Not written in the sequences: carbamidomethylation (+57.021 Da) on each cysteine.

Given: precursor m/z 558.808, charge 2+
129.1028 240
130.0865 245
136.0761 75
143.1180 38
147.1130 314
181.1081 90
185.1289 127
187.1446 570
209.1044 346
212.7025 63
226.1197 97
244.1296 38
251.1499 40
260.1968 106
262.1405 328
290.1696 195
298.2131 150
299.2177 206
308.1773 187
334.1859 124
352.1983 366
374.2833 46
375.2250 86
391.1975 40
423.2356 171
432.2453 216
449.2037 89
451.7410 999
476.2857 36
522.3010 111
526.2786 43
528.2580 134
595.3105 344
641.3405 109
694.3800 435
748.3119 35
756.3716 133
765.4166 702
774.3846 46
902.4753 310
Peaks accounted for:
ion	m/z
y1	147.1130
y2	262.1405
y3	375.2250
y4	432.2453
y5	595.3105
y6	694.3800
y7	765.4166
y8	902.4753
y8^2	451.7410
b3	352.1983
b4	423.2356
b5	522.3010
y1-H2O	129.1028
y1-NH3	130.0865
y2-H2O	244.1296
b3-H2O	334.1859
a2	187.1446
int(HA-CO)	181.1081
int(HA)	209.1044
int(LH)	251.1499
int(AVYG)	391.1975
int(YGLD)	449.2037
imm Y	136.0761
Peptide: TLHAVYGLDK (almost certain, 99%)
Modifications: none; Chemical formula: C51H81N13O15; Intensity explained: 78%; Bond coverage: 8 of 9; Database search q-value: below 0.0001; Protein match: Aspartokinase (BruAb1_1850, Q57B20); Protein positions: 414-423; Organism: Brucella abortus; Precursor neutral mass: 1115.601 Da

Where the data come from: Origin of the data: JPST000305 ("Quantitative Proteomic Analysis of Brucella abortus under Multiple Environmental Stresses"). organism=Brucella abortus. Experimental condition: strain: 104-M; material: cells. Proteolytic enzyme: trypsin. Instrument = Q Exactive.